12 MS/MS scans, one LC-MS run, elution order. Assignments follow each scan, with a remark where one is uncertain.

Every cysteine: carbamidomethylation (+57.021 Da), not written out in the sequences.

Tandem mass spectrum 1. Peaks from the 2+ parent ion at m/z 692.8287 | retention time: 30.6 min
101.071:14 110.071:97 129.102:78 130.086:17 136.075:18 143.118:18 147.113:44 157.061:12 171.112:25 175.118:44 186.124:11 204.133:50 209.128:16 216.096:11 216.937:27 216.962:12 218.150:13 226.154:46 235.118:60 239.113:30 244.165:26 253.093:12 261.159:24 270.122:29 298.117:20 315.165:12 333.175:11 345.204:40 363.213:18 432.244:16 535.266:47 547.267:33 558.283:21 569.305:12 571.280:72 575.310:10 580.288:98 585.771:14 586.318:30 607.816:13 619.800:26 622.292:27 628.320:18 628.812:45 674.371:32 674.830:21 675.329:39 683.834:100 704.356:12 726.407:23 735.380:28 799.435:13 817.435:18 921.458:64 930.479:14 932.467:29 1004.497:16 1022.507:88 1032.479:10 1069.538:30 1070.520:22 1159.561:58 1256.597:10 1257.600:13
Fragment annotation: 147.11 [y1] | 218.15 [y2] | 575.31 [y5] | 704.36 [y6] | 817.44 [y7] | 932.47 [y8] | 535.27 [y9++] | 129.10 [y1-H2O] | 130.09 [y1-NH3] | 315.17 [y3-NH3] | 558.28 [y5-NH3] | 799.44 [y7-H2O] | 298.12 [b2-H2O] | 110.07 [immonium H]
Call: (+42.01)-SWHDIEKDNAK
Match probability: 85%
Also possible: something else, 15%
Theoretical neutral mass: 1383.6419 Da; Precursor error: +0.7 ppm; Backbone bonds with an ion: 7 of 10; Stretches of unproven order: S1-W2, K7-N9

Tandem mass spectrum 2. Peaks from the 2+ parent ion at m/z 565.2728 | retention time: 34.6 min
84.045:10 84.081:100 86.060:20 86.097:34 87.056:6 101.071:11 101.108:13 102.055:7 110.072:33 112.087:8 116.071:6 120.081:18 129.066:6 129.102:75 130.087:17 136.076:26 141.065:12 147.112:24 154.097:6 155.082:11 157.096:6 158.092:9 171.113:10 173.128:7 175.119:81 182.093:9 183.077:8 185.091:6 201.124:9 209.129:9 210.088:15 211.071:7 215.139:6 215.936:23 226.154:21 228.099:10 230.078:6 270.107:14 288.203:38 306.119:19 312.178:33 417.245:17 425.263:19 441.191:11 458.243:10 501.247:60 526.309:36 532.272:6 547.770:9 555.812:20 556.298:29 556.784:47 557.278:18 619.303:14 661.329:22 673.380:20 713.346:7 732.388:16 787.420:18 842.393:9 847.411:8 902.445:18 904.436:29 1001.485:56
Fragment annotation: 175.12 [y1] | 312.18 [y2] | 425.26 [y3] | 526.31 [y4] | 673.38 [y5] | 787.42 [y6] | 902.45 [y7] | 228.10 [b2] | 158.09 [y1-NH3] | 210.09 [b2-H2O] | 211.07 [b2-NH3] | 86.06 [a1] | 86.10 [immonium L/I] | 87.06 [immonium N] | 110.07 [immonium H] | 112.09 [immonium R-NH3] | 120.08 [immonium F]
Call: (+42.01)-ANDNFTIHR
Match probability: 85%
Also possible: something else, 15%
Theoretical neutral mass: 1128.5312 Da; Precursor error: -0.2 ppm; Backbone bonds with an ion: 7 of 8; Stretches of unproven order: A1-N2

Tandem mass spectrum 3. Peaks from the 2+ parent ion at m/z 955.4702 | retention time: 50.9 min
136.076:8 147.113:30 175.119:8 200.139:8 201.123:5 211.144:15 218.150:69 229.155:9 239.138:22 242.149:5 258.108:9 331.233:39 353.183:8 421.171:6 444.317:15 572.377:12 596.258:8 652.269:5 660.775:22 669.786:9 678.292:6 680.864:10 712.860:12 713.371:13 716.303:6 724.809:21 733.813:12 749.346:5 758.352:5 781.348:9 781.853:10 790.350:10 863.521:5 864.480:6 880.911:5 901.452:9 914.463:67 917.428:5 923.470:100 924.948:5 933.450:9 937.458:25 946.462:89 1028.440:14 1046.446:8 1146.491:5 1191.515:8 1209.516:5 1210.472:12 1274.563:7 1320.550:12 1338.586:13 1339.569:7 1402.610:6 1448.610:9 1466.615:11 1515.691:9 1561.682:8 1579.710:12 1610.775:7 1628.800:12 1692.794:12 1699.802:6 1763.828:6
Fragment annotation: 147.11 [y1] | 218.15 [y2] | 331.23 [y3] | 444.32 [y4] | 572.38 [y5] | 864.48 [y7] | 712.86 [y11++] | 1046.45 [b8] | 1209.52 [b9] | 669.79 [b10++] | 1466.62 [b11] | 733.81 [b11++] | 1579.71 [b12] | 790.35 [b12++] | 1692.79 [b13] | 1763.83 [b14] | 200.14 [y2-H2O] | 201.12 [y2-NH3] | 680.86 [y11-CH4SO++] | 239.14 [b2-H2O] | 353.18 [b3-H2O] | 1028.44 [b8-H2O] | 1191.52 [b9-H2O] | 596.26 [b9-H2O++] | 1274.56 [b10-CH4SO] | 1320.55 [b10-H2O] | 660.78 [b10-H2O++] | 1448.61 [b11-H2O] | 724.81 [b11-H2O++] | 1561.68 [b12-H2O] | 781.35 [b12-H2O++] | 781.85 [b12-NH3++] | 229.16 [a2] | 923.47 [precursor-CH4SO++] | 946.46 [precursor-H2O++] | 242.15 [QL internal] | 258.11 [QE internal] | 421.17 [QEY internal] | 136.08 [immonium Y]
Call: (+42.01)-TLNDM(+15.99)RQEYEQLIAK
Match probability: 80%
Also possible: something else, 20%

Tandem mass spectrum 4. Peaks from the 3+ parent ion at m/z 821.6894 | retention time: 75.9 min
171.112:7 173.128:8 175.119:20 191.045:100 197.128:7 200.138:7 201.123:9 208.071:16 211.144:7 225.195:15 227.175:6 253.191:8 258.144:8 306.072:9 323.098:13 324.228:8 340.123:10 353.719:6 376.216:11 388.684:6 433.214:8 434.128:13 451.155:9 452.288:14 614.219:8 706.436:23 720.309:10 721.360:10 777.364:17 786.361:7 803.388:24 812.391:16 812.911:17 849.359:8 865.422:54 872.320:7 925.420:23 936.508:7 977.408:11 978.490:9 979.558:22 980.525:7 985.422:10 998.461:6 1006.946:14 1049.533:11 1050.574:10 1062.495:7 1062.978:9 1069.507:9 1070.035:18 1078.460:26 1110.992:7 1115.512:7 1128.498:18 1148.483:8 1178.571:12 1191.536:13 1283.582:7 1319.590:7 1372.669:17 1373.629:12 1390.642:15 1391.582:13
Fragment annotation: no ion series assigned
Call: unknown

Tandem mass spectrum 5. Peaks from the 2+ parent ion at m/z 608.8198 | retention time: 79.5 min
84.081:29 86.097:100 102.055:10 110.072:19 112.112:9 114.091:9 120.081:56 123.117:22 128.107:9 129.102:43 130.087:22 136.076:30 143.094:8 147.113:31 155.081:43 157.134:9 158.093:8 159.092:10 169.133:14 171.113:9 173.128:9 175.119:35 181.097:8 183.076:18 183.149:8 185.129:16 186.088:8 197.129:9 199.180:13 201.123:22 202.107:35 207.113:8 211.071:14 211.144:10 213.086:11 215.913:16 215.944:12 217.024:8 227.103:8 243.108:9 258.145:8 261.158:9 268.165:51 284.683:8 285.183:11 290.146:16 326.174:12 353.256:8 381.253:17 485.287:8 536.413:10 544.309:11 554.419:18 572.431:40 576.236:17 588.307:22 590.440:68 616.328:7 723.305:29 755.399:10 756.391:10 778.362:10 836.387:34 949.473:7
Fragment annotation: 175.12 [y1] | 290.15 [y2] | 576.24 [y5] | 723.31 [y6] | 836.39 [y7] | 949.47 [y8] | 155.08 [b2] | 268.17 [b3] | 381.25 [b4] | 158.09 [y1-NH3] | 353.26 [a4] | 86.10 [immonium L/I] | 120.08 [immonium F]
Call: (+26.02)-AGLILFGNDDR
Match probability: 85%
Also possible: something else, 15%
Theoretical neutral mass: 1215.6248 Da; Precursor error: +0.2 ppm; Backbone bonds with an ion: 7 of 10; Stretches of unproven order: A1-G2, G7-D9

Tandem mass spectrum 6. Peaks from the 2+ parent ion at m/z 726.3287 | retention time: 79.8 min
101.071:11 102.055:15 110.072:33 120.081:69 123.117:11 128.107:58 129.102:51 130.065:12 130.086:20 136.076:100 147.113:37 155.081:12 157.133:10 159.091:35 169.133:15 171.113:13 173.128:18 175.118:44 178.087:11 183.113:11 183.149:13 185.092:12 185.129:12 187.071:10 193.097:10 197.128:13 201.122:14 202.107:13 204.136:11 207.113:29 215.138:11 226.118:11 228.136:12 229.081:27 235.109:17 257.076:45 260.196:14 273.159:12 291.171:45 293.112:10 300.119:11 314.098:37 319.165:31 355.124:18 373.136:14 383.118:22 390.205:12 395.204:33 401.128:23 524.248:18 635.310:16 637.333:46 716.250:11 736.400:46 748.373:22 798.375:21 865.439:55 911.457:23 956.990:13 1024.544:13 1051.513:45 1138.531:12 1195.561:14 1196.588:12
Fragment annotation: 175.12 [y1] | 395.20 [y3] | 524.25 [y4] | 637.33 [y5] | 736.40 [y6] | 865.44 [y7] | 1051.51 [y8] | 1138.53 [y9] | 1195.56 [y10] | 257.08 [b2] | 314.10 [b3] | 401.13 [b4] | 716.25 [b6] | 383.12 [b4-H2O] | 229.08 [a2] | 373.14 [a4] | 187.07 [EG internal] | 102.06 [immonium E] | 136.08 [immonium Y] | 159.09 [immonium W]
Call: (+26.02)-DDGSWEVIEGYR
Match probability: 85%
Also possible: something else, 15%
Theoretical neutral mass: 1450.6365 Da; Precursor error: +4.4 ppm; Backbone bonds with an ion: 9 of 11; Stretches of unproven order: D1-D2, G10-Y11

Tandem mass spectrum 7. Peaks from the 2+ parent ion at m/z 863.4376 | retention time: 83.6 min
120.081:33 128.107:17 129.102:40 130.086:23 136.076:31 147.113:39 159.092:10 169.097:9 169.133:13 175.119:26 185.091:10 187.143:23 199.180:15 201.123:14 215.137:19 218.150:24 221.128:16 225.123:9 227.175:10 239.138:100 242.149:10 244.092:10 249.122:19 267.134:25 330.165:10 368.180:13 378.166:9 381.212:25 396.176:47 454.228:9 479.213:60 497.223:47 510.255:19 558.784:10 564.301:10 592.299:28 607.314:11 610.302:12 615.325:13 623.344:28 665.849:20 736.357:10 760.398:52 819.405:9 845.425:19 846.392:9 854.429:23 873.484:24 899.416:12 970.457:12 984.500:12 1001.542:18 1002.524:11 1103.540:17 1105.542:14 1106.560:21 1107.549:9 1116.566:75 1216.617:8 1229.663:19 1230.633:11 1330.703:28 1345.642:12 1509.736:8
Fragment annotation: no ion series assigned
Call: no reliable match

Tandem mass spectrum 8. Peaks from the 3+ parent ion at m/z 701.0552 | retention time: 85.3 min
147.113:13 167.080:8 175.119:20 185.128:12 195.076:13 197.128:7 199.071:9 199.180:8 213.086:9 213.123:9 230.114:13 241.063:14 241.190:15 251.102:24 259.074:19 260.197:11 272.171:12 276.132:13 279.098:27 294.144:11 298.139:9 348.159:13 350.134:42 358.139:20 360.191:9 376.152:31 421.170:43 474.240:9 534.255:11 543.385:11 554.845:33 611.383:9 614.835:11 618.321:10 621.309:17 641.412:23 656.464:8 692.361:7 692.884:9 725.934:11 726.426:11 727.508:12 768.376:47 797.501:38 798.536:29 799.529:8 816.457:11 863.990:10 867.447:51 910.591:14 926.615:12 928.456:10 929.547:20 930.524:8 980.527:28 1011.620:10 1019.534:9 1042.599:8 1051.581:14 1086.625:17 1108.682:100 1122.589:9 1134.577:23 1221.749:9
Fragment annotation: 175.12 [y1] | 272.17 [y2] | 641.41 [y6] | 797.50 [y8] | 910.59 [y9] | 1011.62 [y10] | 1108.68 [y11] | 554.85 [y11++] | 1221.75 [y12] | 611.38 [y12++] | 725.93 [y14++] | 376.15 [b3] | 213.09 [b2-CH4SO] | 259.07 [b2-H2O] | 358.14 [b3-H2O] | 348.16 [a3]
Call: (+42.01)-M(+15.99)SVFQTQLPTLGVGALKPR
Match probability: 85%
Also possible: something else, 15%
Theoretical neutral mass: 2100.1401 Da; Precursor error: +1.7 ppm; Backbone bonds with an ion: 10 of 18; Stretches of unproven order: M1-V3, F4-Q5, T6-Q7, G12-V13, G14-K17

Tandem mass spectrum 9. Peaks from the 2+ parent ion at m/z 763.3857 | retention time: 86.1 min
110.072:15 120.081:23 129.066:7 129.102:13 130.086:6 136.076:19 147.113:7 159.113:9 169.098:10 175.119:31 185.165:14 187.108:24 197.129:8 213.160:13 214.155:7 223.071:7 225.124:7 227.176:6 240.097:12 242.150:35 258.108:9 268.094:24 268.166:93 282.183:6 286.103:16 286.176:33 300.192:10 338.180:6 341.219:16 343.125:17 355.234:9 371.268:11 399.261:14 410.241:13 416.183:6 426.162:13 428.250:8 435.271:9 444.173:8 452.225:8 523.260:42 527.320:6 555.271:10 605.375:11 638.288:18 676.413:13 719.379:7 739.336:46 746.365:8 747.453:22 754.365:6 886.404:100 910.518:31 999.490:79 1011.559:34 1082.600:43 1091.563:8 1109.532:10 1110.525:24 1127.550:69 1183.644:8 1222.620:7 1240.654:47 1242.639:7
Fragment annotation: 175.12 [y1] | 435.27 [y3] | 605.38 [y5] | 676.41 [y6] | 747.45 [y7] | 910.52 [y8] | 1011.56 [y9] | 1082.60 [y10] | 1183.64 [y11] | 286.10 [b2] | 343.13 [b3] | 444.17 [b4] | 268.09 [b2-H2O] | 426.16 [b4-H2O] | 129.07 [a1] | 258.11 [a2] | 242.15 [AAV internal] | 355.23 [AAVL internal] | 120.08 [immonium F] | 136.08 [immonium Y]
Call: (+42.01)-NEGTATYAAAVLFR
Match probability: 70%
Also possible: something else, 30%

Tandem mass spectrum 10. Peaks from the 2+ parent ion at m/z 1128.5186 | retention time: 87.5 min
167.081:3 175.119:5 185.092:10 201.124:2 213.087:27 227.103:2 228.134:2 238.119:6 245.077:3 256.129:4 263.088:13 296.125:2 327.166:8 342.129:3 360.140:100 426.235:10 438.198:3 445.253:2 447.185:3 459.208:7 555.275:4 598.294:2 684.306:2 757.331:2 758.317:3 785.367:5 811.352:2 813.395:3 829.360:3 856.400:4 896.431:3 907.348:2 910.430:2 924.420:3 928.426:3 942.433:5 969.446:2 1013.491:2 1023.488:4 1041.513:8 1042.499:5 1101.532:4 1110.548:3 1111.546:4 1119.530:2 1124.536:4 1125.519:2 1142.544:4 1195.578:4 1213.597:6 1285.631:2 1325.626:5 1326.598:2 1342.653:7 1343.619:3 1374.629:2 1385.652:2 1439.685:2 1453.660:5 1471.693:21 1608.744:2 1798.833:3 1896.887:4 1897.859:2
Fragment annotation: 263.09 [y2] | 360.14 [y3] | 459.21 [y4] | 785.37 [y8] | 813.40 [b8] | 942.43 [b9] | 1041.51 [b10] | 1142.54 [b11] | 1213.60 [b12] | 1342.65 [b13] | 1471.69 [b14] | 1896.89 [b19] | 245.08 [y2-H2O] | 342.13 [y3-H2O] | 924.42 [b9-H2O] | 1023.49 [b10-H2O] | 1124.54 [b11-H2O] | 1195.58 [b12-H2O] | 1453.66 [b14-H2O] | 1119.53 [precursor-H2O++] | 167.08 [PS-H2O internal] | 185.09 [PS internal] | 201.12 [VT internal] | 213.09 [PD internal] | 227.10 [EP internal] | 228.13 [GLG internal] | 238.12 [PSA-H2O internal] | 256.13 [PSA internal] | 327.17 [PSAA internal] | 426.24 [PSAAV internal]
Call: LGLGIDEDEVTAEEPSAAVPDE
Match probability: 90%
Also possible: none
Theoretical neutral mass: 2255.0329 Da; Precursor error: -4.5 ppm; Backbone bonds with an ion: 10 of 21; Stretches of unproven order: L1-D8, P15-A18, D21-E22

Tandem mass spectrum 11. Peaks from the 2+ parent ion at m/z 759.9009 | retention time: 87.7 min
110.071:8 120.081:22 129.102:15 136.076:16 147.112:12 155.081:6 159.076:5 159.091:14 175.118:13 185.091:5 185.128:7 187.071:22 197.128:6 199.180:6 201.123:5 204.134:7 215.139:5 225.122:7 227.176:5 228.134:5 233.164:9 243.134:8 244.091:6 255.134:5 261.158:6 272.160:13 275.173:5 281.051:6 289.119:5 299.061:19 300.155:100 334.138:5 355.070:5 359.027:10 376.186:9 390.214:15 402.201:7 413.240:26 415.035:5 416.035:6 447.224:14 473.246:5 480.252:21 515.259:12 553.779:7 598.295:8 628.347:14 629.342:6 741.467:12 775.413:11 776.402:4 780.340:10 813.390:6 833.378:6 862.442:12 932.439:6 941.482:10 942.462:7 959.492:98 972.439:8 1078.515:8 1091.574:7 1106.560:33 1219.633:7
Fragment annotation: 147.11 [y1] | 275.17 [y2] | 515.26 [y4] | 628.35 [y5] | 775.41 [y6] | 862.44 [y7] | 959.49 [y8] | 480.25 [y8++] | 1106.56 [y9] | 553.78 [y9++] | 1219.63 [y10] | 187.07 [b2] | 300.16 [b3] | 413.24 [b4] | 129.10 [y1-H2O] | 941.48 [y8-H2O] | 942.46 [y8-NH3] | 159.08 [a2] | 272.16 [a3] | 185.09 [PS internal] | 185.13 [AI internal] | 199.18 [IL-CO internal] | 227.18 [IL internal] | 233.16 [LF-CO internal] | 261.16 [LF internal] | 598.30 [PSFIH(+15.99) internal] | 110.07 [immonium H] | 120.08 [immonium F]
Call: DAILFPSFIH(+15.99)SQK
Match probability: 35%
Also possible: DALLFPSFIH(+15.99)SQK, 35%; something else, 30%
These differ only by I and L, which have the same mass.

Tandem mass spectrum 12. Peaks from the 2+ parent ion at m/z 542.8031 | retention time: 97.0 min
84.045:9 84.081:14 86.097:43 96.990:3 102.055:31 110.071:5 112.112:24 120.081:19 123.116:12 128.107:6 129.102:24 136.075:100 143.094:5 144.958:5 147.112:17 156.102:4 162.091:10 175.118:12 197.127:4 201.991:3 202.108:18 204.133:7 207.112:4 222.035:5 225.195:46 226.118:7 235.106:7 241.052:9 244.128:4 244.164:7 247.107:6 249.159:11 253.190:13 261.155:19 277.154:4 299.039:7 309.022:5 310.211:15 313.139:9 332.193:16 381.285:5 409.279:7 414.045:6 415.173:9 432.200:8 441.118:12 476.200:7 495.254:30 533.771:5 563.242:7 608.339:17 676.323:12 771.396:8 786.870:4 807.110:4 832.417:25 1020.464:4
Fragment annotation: 175.12 [y1] | 432.20 [y3] | 563.24 [y4] | 676.32 [y5] | 832.42 [y7] | 253.19 [b2] | 310.21 [b3] | 409.28 [b4] | 415.17 [y3-NH3] | 112.11 [a1] | 225.20 [a2] | 381.29 [a4] | 86.10 [immonium L/I]
Call: (+26.02)-LLGVLMPCR
Match probability: 85%
Also possible: something else, 15%
Theoretical neutral mass: 1083.5933 Da; Precursor error: -1.5 ppm; Backbone bonds with an ion: 6 of 8; Stretches of unproven order: L1-L2, P7-C8

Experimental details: Organism: Mus musculus. Conditions of this sample: strain: C57BL/6; material: jejunum enterocytes. The protease used was trypsin. Note that fragmentation was by HCD.